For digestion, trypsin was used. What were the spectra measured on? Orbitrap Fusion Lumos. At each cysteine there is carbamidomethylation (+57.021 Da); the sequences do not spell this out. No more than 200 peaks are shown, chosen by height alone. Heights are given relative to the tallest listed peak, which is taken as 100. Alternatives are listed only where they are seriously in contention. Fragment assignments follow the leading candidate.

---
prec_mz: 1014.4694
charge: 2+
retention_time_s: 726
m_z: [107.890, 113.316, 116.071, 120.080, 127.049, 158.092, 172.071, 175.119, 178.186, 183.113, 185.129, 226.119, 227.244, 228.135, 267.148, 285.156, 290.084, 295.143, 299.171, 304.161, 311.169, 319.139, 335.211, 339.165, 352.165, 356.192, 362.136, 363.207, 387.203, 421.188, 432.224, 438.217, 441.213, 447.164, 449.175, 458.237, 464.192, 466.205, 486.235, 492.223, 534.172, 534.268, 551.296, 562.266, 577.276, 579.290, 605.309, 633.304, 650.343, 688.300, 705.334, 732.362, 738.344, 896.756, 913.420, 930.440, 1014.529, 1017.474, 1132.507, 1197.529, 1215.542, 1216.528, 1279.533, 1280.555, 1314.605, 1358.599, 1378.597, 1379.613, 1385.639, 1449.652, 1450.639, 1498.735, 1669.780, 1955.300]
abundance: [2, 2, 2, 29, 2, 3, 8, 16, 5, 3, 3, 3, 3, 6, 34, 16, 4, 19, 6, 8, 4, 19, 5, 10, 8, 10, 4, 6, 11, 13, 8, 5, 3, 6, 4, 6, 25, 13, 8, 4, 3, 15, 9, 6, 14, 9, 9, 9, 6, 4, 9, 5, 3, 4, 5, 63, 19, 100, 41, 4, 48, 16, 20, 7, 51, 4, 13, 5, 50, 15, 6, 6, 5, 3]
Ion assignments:
  175.119 y1 +R
  304.161 y2 +E
  464.192 y3 +C
  577.276 y4 +I
  705.334 y5 +Q
  930.440 y7 +PQ
  1017.474 y8 +S
  1132.507 y9 +D
  1279.533 y10 +M[+15.9949]
  1378.597 y11 +V
  1449.652 y12 +A
  295.143 b2 +FF
  352.165 b3 +G
  466.205 b4 +N
  579.290 b5 +L
  158.092 y1-17
  447.164 y3-17
  688.300 y5-17
  913.420 y7-17
  1215.542 y10-64
  1314.605 y11-64
  1385.639 y12-64
  1498.735 y13-64
  449.175 b4-17
  562.266 b5-17
  633.304 b6-17
  732.362 b7-17
  267.148 a2
  551.296 a5
  172.071 int(GN)
  185.129 int(LA)
  226.119 int(PQ)
  228.135 int(NL)
  285.156 int(GNL)
  299.171 int(NLA)
  319.139 int(FGN)
  356.192 int(GNLA)
  362.136 int(VM[+15.9949]D)
  432.224 int(FGNL)
  120.080 imm. F
Sequences that fit:
#1 FFGNLAVM[+15.9949]DSPQQICER (confident, 99%)
Modifications: oxidation on M8 | Formula: C87H134N24O28S2 | Monoisotopic mass: 2026.9241 Da | Precursor error: +0.1 ppm | Backbone bonds with an ion: 14 of 16 | Observed mass: 2026.924 Da | Residues the ladder does not order: P11-Q12